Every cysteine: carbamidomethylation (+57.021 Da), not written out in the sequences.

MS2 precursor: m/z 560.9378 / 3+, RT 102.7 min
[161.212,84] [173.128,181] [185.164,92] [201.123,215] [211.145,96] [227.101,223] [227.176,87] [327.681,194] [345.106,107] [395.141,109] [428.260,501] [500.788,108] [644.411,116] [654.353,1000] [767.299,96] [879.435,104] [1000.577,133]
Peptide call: SGDYACIFLPEPVGR 0.60
Peak labels: [(428.260, "y4"), (654.353, "y6"), (327.681, "y6^2+"), (767.299, "b7"), (211.145, "int. LP"), (227.101, "int. PE"), (395.141, "int. YAC")]

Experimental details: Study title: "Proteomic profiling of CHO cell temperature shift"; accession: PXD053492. The sample material stems from Cricetulus griseus. Experimental condition: strain: CHO-K1 (monoclonal antibody producing); material: cells; medium: SFM-II; treatment: temperature shift to 31 °C. The sample was digested using trypsin. Mass spectrometer: Orbitrap Eclipse. Fragmentation method: HCD.